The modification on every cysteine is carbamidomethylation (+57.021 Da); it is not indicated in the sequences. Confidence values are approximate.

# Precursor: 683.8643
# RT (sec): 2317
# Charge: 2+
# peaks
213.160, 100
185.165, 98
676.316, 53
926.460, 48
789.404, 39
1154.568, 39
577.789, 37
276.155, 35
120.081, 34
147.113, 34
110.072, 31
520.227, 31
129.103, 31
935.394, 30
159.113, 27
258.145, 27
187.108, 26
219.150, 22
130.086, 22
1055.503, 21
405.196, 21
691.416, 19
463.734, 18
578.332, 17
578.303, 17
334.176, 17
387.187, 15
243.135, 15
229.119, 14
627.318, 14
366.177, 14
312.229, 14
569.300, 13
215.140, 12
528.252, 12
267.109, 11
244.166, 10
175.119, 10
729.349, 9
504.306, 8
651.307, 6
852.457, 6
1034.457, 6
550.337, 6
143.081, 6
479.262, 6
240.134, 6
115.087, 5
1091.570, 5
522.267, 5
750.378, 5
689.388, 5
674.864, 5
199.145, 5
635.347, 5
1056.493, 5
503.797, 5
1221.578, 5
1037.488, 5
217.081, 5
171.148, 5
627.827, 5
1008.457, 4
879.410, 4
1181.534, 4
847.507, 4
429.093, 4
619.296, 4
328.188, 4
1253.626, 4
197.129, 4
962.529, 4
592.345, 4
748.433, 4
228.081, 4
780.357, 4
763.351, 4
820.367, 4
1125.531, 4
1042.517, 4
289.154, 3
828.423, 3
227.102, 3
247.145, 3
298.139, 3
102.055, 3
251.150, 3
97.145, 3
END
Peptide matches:
1. IVVEHLGVDEEK (almost certain)
Modified residues: none
Theoretical neutral mass: 1365.7140 Da
Mass error: +0.0 ppm
Taxon: Paracoccus denitrificans
Neutral mass: 1365.714 Da
Fragment annotation: 102.06 [imm(E)] | 110.07 [imm(H)] | 129.10 [y1-H2O+] | 130.09 [y1-NH3+] | 147.11 [y1+] | 171.15 [internal VV-CO] | 185.17 [a2+] | 199.15 [internal VV] | 213.16 [b2+] | 229.12 [internal VE] | 251.15 [internal HL] | 258.15 [y2-H2O+] | 267.11 [internal EH] | 276.16 [y2+] | 312.23 [b3+] | 328.19 [internal VVE] | 366.18 [internal VEH] | 387.19 [y3-H2O+] | 405.20 [y3+] | 463.73 [y8++] | 479.26 [internal VEHL] | 520.23 [y4+] | 528.25 [y9++] | 550.34 [a5+] | 577.79 [y10++] | 578.33 [b5+] | 619.30 [y5+] | 627.32 [y11++] | 674.86 [precursor-H2O++] | 676.32 [y6+] | 691.42 [b6+] | 748.43 [b7+] | 789.40 [y7+] | 847.51 [b8+] | 926.46 [y8+] | 962.53 [b9+] | 1037.49 [y9-H2O+] | 1055.50 [y9+] | 1091.57 [b10+] | 1154.57 [y10+] | 1253.63 [y11+]

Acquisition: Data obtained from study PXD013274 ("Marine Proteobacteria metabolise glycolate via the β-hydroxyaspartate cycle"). Organism of origin: Paracoccus denitrificans PD1222. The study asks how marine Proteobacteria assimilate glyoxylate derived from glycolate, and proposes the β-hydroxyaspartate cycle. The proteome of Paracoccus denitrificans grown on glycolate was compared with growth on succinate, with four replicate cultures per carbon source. Sample conditions: strain: PD1222; material: cells; time: mid-exponential phase; extract: SDS lysate, tryptic peptides (SP3). The digestion used trypsin. Recorded on Q Exactive.